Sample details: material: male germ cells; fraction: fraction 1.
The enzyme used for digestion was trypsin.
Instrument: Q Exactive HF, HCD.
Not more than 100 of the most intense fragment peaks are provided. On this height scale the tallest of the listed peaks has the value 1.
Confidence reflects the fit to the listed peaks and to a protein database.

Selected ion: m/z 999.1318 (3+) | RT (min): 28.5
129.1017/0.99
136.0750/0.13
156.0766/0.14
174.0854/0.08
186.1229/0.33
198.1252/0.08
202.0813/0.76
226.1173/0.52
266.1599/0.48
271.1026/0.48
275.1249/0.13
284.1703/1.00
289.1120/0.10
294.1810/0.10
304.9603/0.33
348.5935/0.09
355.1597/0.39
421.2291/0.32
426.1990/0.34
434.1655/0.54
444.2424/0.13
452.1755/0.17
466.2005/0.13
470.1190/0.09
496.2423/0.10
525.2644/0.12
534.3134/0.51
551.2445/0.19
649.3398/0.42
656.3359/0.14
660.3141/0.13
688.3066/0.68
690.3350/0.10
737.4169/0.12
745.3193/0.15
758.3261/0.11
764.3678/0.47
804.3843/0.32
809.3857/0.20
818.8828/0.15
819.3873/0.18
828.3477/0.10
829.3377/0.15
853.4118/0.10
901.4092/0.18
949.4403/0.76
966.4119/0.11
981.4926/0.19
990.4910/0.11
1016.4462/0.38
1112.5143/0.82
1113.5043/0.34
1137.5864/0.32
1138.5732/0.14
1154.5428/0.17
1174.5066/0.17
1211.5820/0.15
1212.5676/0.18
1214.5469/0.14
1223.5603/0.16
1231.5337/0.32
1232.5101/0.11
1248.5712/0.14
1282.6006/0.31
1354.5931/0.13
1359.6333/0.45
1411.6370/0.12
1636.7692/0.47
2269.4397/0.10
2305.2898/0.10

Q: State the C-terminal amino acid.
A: Lysine, symbol K.

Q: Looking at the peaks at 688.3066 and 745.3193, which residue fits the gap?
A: It works out to 57.0127, which fits glycine (G) (residue mass 57.0215).

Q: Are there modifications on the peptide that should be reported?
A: Yes. The peptide carries the following: deamidation on N23.

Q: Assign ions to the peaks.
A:
mz,ion
129.1017,y1-18
136.0750,imm(Y)
174.0854,a2
186.1229,int. GK
202.0813,b2
226.1173,int. PQ
266.1599,y2-18
271.1026,b3-18
275.1249,int. HH
284.1703,y2
289.1120,b3
355.1597,int. PQE
421.2291,y3
426.1990,int. PQEA
434.1655,b4-18
452.1755,b4
525.2644,int. PQEAV
534.3134,y4
551.2445,b5
649.3398,y5
688.3066,b6
745.3193,b7
764.3678,y6
818.8828,y14(2+)
819.3873,y14(2+)+i
901.4092,b9
949.4403,y8
981.4926,y18-18(2+)
990.4910,y18(2+)
1016.4462,b10
1112.5143,y9
1154.5428,y22(2+)
1174.5066,b12
1211.5820,y10
1214.5469,y23-17(2+)
1231.5337,b13
1282.6006,y11
1359.6333,b14
1411.6370,y12
1636.7692,y14

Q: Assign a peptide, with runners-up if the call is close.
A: NSSYVHGGVDASGKPQEAVYGQN[Deamidated]DIHHK (high, 98%)

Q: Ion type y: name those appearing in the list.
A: y2, y3, y4, y5, y6, y8, y9, y10, y11, y12, y14, y18 and y22.

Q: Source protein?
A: Ras GTPase-activating protein-binding protein 2 (G3bp2, P97379), residues 37 to 64.

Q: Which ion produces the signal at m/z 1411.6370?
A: The signal at m/z 1411.6370 is annotated y12: the last 12 residues (EAVYGQNDIHHK), charge 1+.